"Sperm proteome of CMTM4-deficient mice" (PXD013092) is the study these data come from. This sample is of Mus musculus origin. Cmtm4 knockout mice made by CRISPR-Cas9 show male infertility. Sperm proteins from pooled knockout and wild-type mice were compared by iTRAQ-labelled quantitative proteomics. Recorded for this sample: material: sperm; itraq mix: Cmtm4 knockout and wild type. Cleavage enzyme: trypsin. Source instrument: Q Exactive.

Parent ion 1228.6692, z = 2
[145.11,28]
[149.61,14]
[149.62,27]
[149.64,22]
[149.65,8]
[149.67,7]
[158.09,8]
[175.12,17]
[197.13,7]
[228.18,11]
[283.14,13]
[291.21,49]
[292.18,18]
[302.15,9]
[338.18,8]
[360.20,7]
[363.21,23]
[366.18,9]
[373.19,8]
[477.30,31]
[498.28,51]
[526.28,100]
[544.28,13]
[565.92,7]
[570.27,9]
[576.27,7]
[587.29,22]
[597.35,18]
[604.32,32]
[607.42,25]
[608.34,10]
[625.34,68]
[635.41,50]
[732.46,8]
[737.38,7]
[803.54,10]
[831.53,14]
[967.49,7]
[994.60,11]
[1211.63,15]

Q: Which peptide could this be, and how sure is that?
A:
1) [iTRAQ4plex]-FAK[iTRAQ4plex]PVYPGQTLQTEMWK[iTRAQ4plex] - 99%

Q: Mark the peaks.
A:
y1+: 291.21
y2+: 477.30
y3+: 608.34
y4+: 737.38
b1+: 292.18
b2+: 363.21
b3+: 635.41
b4+: 732.46
b5+: 831.53
b6+: 994.60
a3+: 607.42
a5+: 803.54
int PGQ: 283.14
whole tag: 145.11

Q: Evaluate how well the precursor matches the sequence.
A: Computed m/z 1228.6722, giving -2.5 ppm error.

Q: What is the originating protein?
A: Peroxisomal multifunctional enzyme type 2 (Hsd17b4, P51660), residues 562 to 578.

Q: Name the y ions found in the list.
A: y1, y2, y3 and y4.

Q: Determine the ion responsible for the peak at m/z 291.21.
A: The peak at m/z 291.21 is the ion y1+, which here means the last residue (K), charge 1+.